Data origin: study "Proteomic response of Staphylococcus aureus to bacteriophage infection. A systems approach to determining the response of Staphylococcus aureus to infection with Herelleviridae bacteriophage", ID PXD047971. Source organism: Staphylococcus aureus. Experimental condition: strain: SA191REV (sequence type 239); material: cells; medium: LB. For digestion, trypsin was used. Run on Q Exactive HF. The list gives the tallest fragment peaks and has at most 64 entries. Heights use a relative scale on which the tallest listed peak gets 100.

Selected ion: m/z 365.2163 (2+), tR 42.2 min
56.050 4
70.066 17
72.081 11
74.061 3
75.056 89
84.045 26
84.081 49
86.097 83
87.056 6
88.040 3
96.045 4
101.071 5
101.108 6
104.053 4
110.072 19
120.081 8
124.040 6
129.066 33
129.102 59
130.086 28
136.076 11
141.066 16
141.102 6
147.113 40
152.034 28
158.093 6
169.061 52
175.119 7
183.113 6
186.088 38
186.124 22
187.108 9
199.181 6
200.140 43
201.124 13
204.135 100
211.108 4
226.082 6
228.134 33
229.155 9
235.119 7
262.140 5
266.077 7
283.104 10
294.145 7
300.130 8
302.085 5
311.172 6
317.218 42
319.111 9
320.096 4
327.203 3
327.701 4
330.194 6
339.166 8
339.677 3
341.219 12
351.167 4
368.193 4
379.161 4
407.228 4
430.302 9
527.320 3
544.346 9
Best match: GAGNLLGK, probability 99%
Molecular formula: C31H56N10O10; Precursor mass error: -0.1 ppm; Bonds covered: 6 of 7; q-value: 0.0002; Protein: Transcription-repair-coupling factor (mfd, Q99WA0); Organism: Staphylococcus aureus; Order not shown by the fragments: G1-A2
Assigned peaks: 84.081 immonium K-NH3, 86.097 immonium L/I, 87.056 immonium N, 101.071 a_2, 101.108 immonium K, 129.066 b_2, 129.102 y_1-H2O, 130.086 y_1-NH3, 147.113 y_1, 158.093 a_3, 186.088 b_3, 186.124 y_2-H2O, 187.108 y_2-NH3, 204.135 y_2, 283.104 b_4-NH3, 300.130 b_4, 317.218 y_3, 341.219 int(NLL), 430.302 y_4, 527.320 y_5-NH3, 544.346 y_5